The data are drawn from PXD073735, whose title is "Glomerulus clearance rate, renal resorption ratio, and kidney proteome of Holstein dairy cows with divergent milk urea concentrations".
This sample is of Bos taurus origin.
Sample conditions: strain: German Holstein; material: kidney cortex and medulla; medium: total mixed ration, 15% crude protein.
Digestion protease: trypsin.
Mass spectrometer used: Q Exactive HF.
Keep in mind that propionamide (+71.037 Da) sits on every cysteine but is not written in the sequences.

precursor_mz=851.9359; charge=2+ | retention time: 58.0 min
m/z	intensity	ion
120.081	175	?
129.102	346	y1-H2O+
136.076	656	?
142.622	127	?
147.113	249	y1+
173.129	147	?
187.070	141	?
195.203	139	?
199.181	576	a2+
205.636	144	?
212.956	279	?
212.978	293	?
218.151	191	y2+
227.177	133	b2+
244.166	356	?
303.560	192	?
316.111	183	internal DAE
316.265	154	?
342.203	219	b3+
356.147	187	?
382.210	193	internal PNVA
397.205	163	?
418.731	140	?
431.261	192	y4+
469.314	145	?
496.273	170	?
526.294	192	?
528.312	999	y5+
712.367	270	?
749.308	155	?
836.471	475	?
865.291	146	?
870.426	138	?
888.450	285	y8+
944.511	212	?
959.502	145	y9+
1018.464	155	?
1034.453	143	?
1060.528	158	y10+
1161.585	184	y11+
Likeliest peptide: LIDAETTASAW[Oxidation]PNVAK, 70%
Measured neutral mass: 1701.857 Da